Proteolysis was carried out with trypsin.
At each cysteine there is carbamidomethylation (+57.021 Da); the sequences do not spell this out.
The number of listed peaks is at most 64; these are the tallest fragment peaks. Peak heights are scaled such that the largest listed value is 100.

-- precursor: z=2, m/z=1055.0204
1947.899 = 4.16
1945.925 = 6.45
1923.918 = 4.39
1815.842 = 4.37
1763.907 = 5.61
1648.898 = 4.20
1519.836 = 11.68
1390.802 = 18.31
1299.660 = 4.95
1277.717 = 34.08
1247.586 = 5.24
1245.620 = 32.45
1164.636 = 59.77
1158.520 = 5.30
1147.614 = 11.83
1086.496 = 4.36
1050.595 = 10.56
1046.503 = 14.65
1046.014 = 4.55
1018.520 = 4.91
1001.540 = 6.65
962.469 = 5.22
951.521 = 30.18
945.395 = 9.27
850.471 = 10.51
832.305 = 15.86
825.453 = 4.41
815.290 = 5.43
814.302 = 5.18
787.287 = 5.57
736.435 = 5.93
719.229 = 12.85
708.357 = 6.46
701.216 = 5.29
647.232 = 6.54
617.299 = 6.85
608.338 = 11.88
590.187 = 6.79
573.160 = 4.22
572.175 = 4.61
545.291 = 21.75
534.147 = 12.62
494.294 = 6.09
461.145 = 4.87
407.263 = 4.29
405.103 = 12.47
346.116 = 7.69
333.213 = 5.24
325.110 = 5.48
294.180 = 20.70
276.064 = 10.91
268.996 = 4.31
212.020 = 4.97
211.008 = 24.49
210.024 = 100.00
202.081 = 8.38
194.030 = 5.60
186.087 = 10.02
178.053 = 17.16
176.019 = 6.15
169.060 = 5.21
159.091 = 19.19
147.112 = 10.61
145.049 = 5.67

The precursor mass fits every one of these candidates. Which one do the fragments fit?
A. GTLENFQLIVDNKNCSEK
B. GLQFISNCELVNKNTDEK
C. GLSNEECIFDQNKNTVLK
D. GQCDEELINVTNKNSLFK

It is D, GQCDEELINVTNKNSLFK. Matches (b and y ions) = 1 for A, 1 for B, 1 for C and 26 for D.

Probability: 0.99
Fragment matches: 147.112 -> y1+, 169.060 -> b2-NH3+, 186.087 -> b2+, 202.081 -> int(NS), 276.064 -> int(CD), 294.180 -> y2+, 346.116 -> b3+, 405.103 -> int(CDE), 407.263 -> y3+, 461.145 -> b4+, 494.294 -> y4+, 534.147 -> int(CDEE), 572.175 -> b5-H2O+, 573.160 -> b5-NH3+, 590.187 -> b5+, 608.338 -> y5+, 701.216 -> b6-H2O+, 719.229 -> b6+, 736.435 -> y6+, 814.302 -> b7-H2O+, 815.290 -> b7-NH3+, 832.305 -> b7+, 850.471 -> y7+, 945.395 -> b8+, 951.521 -> y8+, 962.469 -> y16++, 1046.014 -> p-H2O++, 1046.503 -> p-NH3++, 1050.595 -> y9+, 1147.614 -> y10-NH3+, 1158.520 -> b10+, 1164.636 -> y10+, 1277.717 -> y11+, 1390.802 -> y12+, 1519.836 -> y13+, 1648.898 -> y14+, 1763.907 -> y15+, 1815.842 -> b16+, 1923.918 -> y16+